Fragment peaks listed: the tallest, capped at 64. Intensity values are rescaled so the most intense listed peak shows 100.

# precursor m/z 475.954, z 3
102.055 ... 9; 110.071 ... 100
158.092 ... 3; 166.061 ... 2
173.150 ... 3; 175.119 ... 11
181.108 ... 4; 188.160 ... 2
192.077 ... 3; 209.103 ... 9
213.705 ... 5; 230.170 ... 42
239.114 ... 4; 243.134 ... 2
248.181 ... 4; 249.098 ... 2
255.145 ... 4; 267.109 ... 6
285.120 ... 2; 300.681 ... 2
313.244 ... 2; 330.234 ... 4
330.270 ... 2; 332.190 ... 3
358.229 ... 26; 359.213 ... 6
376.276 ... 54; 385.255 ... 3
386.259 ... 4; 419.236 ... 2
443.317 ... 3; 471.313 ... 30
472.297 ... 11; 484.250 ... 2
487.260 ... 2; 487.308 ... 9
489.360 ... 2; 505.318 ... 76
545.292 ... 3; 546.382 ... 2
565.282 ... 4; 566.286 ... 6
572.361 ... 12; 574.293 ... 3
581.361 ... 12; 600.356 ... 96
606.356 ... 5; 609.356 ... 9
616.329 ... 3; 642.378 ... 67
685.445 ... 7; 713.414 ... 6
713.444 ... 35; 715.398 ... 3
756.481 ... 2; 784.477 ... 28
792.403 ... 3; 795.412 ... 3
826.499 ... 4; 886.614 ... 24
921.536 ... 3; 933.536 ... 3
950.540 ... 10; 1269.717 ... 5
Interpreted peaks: 376.276: y1 +K[TMT6plex], 505.318: y2 +E, 642.378: y3 +H, 713.414: y4 +A, 826.499: y5 +I, 358.229: b1 +[TMT6plex]-Q, 471.313: b2 +L, 600.356: b3 +E, 713.444: b4 +I, 784.477: b5 +A, 921.536: b6 +H, 487.308: y2-H2O, 330.234: a1, 443.317: a2, 572.361: a3, 685.445: a4, 756.481: a5, 181.108: internal AH-CO, 209.103: internal AH, 239.114: internal HE-CO, 243.134: internal LE, 249.098: internal HE-H2O, 267.109: internal HE, 102.055: imm. E, 110.071: imm. H, 230.170: cleaved tag
Match: [TMT6plex]-QLEIAHEK[TMT6plex]
Probability correct: 0.99
Alternative assignments: n/a
Formula: C58[13C]8H110N14[15N]2O18 | Explained intensity: 78% | Bonds covered: 7 of 7 | Source protein: Alpha-2-macroglobulin receptor-associated protein (LRPAP1, P30533) | Position in protein: 297-304 | Precursor neutral mass: 1424.840 Da | Residues whose order the peaks leave open: none

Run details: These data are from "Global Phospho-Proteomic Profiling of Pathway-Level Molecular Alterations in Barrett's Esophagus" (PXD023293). The biological source of the sample is Homo sapiens. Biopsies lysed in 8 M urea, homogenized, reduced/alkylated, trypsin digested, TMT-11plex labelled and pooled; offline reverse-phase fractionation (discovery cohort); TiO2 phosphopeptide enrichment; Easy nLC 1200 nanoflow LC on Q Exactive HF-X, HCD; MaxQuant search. Experimental condition: material: esophageal biopsy; multiplexed: Barrett's esophagus, paired adjacent normal and non-Barrett's control biopsies. The protease used was trypsin. MS instrument: Q Exactive HF-X. These are deconvoluted peaks, so an ion of higher charge, the precursor included, can appear at its 1+ m/z.